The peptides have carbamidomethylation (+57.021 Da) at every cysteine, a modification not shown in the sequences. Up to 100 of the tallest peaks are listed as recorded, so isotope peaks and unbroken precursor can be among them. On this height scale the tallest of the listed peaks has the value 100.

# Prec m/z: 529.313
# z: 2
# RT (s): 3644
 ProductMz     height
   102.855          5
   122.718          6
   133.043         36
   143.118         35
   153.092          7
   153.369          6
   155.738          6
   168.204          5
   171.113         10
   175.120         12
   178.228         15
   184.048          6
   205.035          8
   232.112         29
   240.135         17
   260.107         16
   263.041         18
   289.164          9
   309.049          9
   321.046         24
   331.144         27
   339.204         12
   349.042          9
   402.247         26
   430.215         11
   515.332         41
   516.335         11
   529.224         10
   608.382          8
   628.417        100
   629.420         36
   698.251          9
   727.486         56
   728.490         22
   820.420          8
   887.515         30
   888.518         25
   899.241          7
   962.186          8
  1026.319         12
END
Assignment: GLCVILINR
How sure: almost certain, 99%
PTMs: only the fixed ones; Molecular formula: C46H84N14O12S; Intensity explained: 71%; Bond coverage: 7 of 8; Source protein: Origin recognition complex subunit 5, putative (PBANKA_0312500, A0A509ADH7); Position in protein: 439-447
Assigned peaks: 133.04 immonium C(cam), 143.12 a2, 171.11 b2, 175.12 y1, 232.11 internal-CV-CO, 260.11 internal-CV, 289.16 y2, 331.14 b3, 402.25 y3, 430.22 b4, 515.33 y4, 516.34 y4 13C, 628.42 y5, 629.42 y5 13C, 727.49 y6, 728.49 y6 13C, 887.52 y7, 888.52 y7 13C

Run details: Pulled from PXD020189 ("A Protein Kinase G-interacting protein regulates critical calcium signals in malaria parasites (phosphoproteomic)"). The sample comes from Plasmodium berghei ANKA. Proteins separated by SDS-PAGE, 180-220 kDa band excised, in-gel trypsin digestion, TiO2 then Fe-NTA phosphopeptide enrichment; nanoLC C18 90 min gradient, Orbitrap Fusion Lumos DDA with HCD. The sample: strain: ANKA. Digest: trypsin. Acquisition instrument: Orbitrap Fusion Lumos.